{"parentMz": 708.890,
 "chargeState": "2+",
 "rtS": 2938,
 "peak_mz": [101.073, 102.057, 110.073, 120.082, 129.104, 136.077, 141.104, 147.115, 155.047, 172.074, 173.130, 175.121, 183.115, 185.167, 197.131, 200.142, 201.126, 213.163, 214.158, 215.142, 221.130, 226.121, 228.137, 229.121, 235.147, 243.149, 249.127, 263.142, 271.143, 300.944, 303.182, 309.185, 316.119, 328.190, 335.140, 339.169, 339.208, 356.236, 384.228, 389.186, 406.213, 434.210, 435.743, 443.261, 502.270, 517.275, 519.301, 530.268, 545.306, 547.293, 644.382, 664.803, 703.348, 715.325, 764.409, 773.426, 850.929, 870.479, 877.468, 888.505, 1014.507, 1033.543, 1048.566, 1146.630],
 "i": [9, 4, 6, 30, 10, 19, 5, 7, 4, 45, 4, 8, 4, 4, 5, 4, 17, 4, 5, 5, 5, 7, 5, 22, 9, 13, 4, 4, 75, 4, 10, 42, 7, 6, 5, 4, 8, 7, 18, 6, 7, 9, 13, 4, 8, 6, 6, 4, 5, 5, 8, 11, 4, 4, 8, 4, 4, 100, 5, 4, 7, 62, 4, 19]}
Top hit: GNVIYPEVLEQR
Confidence in the match: 99%
Modified residues: none | Calculated mass: 1415.7409 Da | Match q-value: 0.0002 | From protein: Methionine--tRNA ligase (metG, A0AB35FXN5) | Residues: 347-358 | Protein's organism: Leuconostoc gelidum
Peak assignments:
ion	m/z
Q immonium	101.073
E immonium	102.057
Y immonium	136.077
b2-NH3	155.047
b2	172.074
y1	175.121
int VI-CO	185.167
int EV-CO	201.126
int VI	213.163
int EV	229.121
a3	243.149
b3	271.143
y2	303.182
a4	356.236
b4	384.228
y7++	435.743
y8++	517.275
a5	519.301
b5-NH3	530.268
y4	545.306
b5	547.293
y5	644.382
y6	773.426
y7	870.479
y8	1033.543
y9	1146.630

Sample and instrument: Recorded for this sample: material: bacterial cells; medium: meat simulation medium; time: exponential growth phase. The proteins underwent trypsin digestion. Spectra from Q Exactive HF-X, fragmentation method HCD.